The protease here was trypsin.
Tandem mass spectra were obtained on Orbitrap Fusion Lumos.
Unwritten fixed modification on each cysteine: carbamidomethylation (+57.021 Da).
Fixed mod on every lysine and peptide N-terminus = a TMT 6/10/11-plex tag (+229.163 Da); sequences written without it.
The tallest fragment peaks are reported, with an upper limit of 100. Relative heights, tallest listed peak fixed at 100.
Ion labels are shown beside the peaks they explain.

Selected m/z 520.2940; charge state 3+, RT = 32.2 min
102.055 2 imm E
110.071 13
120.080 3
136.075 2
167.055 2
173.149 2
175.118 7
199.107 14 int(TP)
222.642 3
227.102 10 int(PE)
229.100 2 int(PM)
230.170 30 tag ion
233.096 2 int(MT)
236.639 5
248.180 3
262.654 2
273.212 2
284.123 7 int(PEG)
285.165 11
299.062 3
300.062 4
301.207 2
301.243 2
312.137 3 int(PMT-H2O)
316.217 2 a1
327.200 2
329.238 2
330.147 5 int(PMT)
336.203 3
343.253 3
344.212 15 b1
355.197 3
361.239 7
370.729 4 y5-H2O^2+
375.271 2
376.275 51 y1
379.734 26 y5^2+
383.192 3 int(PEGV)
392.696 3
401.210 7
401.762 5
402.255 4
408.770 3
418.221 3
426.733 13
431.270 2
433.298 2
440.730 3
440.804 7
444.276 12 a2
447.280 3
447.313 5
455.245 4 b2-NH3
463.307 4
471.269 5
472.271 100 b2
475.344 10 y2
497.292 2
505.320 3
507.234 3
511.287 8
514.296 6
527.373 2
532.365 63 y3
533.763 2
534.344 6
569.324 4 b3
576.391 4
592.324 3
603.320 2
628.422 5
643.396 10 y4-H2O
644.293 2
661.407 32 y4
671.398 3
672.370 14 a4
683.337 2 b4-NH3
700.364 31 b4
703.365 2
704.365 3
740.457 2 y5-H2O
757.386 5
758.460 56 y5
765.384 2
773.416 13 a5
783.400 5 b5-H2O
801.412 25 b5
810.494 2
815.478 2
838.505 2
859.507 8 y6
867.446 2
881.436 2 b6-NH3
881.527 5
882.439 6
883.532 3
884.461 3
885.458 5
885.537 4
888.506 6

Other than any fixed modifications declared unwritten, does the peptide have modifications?
None to report.

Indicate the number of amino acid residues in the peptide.
10 residues in total.

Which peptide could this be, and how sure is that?
  NQPMTPEGVK (prob. 0.99)

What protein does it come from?
Hydroxysteroid 17-beta dehydrogenase 4 (HSD17B4, A0ABI7YI61), residues 290 to 299.

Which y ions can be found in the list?
y1, y2, y3, y4, y5 and y6.

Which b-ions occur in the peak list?
b1, b2, b3, b4 and b5.

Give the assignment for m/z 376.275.
m/z 376.275 is labelled y1, which refers to the last residue (K), charge 1+.